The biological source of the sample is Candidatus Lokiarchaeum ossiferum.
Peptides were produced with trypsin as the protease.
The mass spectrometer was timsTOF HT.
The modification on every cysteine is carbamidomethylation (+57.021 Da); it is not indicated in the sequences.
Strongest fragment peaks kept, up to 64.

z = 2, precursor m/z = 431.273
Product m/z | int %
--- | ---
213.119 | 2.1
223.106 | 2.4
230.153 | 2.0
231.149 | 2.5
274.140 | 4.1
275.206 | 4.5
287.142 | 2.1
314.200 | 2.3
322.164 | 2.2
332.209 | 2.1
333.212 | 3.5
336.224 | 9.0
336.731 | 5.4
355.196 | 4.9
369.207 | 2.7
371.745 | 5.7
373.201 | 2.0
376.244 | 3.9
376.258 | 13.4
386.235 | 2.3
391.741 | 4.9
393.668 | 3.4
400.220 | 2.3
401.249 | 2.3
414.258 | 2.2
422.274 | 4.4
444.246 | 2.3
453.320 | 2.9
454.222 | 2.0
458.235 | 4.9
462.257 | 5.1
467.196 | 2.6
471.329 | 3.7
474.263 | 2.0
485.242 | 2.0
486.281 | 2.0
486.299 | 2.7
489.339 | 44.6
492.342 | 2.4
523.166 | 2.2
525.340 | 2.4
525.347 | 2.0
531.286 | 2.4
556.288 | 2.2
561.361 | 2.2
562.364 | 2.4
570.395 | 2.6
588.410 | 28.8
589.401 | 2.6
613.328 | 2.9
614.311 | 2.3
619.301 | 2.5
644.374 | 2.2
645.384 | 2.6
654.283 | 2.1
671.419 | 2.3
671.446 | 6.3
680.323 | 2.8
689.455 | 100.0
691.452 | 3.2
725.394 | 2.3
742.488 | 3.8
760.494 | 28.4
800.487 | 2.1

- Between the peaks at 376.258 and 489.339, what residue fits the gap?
  The residue matching the gap of 113.081 is leucine or isoleucine (L/I), residue mass 113.084.

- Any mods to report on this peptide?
  No, there is none to report.

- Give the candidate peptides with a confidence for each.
  TATVLTKK
Assignment confidence: high

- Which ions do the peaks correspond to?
  internal TK at 230.15; b(3) at 274.14; y(2) at 275.21; y(6)-H2O^2+ at 336.22; b(4)-H2O at 355.20; y(7)-H2O^2+ at 371.75; y(3) at 376.26; p-H2O^2+ at 422.27; y(4)-H2O at 471.33; b(5) at 486.30; y(4) at 489.34; y(5)-H2O at 570.40; y(5) at 588.41; y(6)-H2O at 671.45; y(6) at 689.46; y(7)-H2O at 742.49; y(7) at 760.49

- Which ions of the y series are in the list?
  y2, y3, y4, y5, y6 and y7.